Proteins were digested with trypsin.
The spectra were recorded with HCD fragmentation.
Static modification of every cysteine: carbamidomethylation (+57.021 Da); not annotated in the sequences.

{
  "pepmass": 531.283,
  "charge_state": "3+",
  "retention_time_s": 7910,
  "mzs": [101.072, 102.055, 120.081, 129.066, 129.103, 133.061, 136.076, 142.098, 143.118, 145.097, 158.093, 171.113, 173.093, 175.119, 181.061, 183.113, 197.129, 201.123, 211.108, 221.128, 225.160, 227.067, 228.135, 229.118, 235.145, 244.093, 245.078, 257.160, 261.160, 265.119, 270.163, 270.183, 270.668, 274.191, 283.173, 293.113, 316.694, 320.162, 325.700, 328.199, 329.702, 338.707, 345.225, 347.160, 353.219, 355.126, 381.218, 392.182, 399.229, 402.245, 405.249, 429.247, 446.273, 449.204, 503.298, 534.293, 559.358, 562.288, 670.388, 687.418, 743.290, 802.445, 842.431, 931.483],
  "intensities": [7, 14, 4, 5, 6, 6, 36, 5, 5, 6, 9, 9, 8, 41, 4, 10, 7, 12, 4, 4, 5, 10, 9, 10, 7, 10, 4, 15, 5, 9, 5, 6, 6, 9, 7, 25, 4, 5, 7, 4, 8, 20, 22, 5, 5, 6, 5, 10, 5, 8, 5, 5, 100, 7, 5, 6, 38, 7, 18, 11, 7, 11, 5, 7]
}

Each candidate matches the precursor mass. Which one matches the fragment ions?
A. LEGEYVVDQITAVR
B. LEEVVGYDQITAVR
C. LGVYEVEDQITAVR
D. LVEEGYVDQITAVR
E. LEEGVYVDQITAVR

Candidate C. Matched b and y ions per candidate: 7 for A, 7 for B, 11 for C, 7 for D and 7 for E.

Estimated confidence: very high, 99%
Assignments:
immonium Q: 101.072
immonium E: 102.055
immonium Y: 136.076
a(2): 143.118
TA-CO internal: 145.097
y(1)-NH3: 158.093
b(2): 171.113
TA internal: 173.093
y(1): 175.119
EV-CO internal: 201.123
EV-H2O internal: 211.108
ED-H2O internal: 227.067
EV internal: 229.118
DQ internal: 244.093
ED internal: 245.078
y(2)-NH3: 257.160
YE-CO internal: 265.119
b(3): 270.183
y(2): 274.191
YE internal: 293.113
GVY internal: 320.162
y(3)-NH3: 328.199
y(3): 345.225
VYE internal: 392.182
y(4)-NH3: 429.247
y(4): 446.273
GVYE internal: 449.204
a(5): 534.293
y(5): 559.358
b(5): 562.288
y(6)-NH3: 670.388
y(6): 687.418
y(7): 802.445
y(8): 931.483